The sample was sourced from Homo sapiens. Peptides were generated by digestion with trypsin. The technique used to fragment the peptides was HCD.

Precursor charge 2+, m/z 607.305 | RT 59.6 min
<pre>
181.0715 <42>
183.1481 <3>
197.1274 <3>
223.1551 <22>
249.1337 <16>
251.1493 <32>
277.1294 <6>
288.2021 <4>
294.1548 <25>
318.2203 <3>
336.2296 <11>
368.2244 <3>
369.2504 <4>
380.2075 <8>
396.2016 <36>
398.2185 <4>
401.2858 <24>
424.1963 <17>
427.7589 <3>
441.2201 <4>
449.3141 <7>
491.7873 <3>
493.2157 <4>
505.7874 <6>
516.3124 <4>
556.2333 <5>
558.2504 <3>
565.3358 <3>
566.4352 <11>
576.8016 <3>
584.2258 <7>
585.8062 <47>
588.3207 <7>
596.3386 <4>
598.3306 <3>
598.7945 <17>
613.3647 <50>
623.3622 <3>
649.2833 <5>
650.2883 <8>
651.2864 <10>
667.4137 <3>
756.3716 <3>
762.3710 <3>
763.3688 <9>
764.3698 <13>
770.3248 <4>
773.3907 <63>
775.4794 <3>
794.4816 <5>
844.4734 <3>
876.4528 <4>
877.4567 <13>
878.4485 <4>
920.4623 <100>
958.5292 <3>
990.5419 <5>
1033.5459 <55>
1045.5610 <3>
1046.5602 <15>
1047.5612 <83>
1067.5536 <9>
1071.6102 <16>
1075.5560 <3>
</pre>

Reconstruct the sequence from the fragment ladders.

A precursor at m/z 607.305 with charge 2+ means a neutral mass of 1212.595 Da.

In the y series, reading runs from the C-terminus and begins at water plus a proton (19.018):
y2 288.2021: +269.1843 = maybe L/I + R; order not shown
y3 401.2858: +113.0837 = L/I
y4 516.3124: +115.0266 = D
y5 613.3647: +97.0523 = P
y6 773.3907: +160.0260 = C(+57.02)
y7 920.4623: +147.0716 = F
y8 1033.5459: +113.0836 = L/I
The whole peptide (MH+) lies 180.06 above the last y ion, matching H with the terminal +43.01

Here is the b series, read from the N-terminus and starting from a proton (1.007):
b1 181.0715: +180.0642 = H with the terminal +43.01
b2 294.1548: +113.0833 = L/I
b3 441.2201: +147.0653 = F

From these steps alone: [+43.0058]-HLFC[+57.0215]PDL[269.1843 Da]. Read L as L or I.

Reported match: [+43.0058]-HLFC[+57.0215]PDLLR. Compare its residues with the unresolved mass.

- LR: calculated 269.185, observed 269.1843
Calculated mass 1212.607 Da; observed 1212.595 Da.

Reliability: 90%
Ion assignments:
920.46 → y(7)
773.39 → y(6)
1033.55 → y(8)
613.36 → y(5)
181.07 → b(1)
294.15 → b(2)
401.29 → y(3)
598.79 → precursor-NH3 2+
441.22 → b(3)
516.31 → y(4)
288.20 → y(2)
596.34 → y(5)-NH3
756.37 → y(6)-NH3